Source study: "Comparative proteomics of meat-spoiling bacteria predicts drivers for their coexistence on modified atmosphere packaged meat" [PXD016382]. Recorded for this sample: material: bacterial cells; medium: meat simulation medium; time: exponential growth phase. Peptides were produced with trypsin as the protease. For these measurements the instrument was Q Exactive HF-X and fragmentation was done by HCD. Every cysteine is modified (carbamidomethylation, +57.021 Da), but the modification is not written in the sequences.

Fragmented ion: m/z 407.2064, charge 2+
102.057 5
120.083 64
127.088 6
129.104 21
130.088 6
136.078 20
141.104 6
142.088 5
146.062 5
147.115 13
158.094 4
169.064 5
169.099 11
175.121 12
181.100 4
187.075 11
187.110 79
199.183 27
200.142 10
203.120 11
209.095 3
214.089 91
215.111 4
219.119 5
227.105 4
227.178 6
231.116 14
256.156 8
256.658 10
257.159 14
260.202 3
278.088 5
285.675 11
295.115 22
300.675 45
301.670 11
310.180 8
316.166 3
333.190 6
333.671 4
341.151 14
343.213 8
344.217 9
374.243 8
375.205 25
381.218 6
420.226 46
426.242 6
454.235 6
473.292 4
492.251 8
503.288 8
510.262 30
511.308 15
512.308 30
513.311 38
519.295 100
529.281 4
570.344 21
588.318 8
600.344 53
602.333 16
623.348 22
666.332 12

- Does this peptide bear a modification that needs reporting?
  Yes. Mods: oxidation on M2.

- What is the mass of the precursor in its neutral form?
  Applying (m/z − 1.00728) × 2 yields 812.398 Da.

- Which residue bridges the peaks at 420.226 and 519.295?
  The match is valine (V): gap 99.069, residue mass 99.068.

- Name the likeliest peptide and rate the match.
  FM[Oxidation]VSTGR
Conf.: 99%
Alternative assignments: nothing close

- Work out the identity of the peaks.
  y(1) +R = 175.121 | y(3) +TG = 333.190 | y(4) +S = 420.226 | y(5) +V = 519.295 | y(6) +M[Oxidation] = 666.332 | y(6)++ = 333.671 | b(2) +FM[Oxidation] = 295.115 | y(1)-NH3 = 158.094 | y(3)-NH3 = 316.166 | y(6)-CH4SO = 602.333 | y(6)-CH4SO++ = 301.670 | b(2)-CH4SO = 231.116 | p-CH4SO++ = 375.205 | imm(F) = 120.083

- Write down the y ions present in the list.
  y1, y3, y4, y5 and y6.

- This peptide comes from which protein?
  Cof-type HAD-IIB family hydrolase (CKN69_07005, A0A2R8A337, Carnobacterium divergens), residues 38 to 44 (other genes whose proteins hold it: 1).

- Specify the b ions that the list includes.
  b2.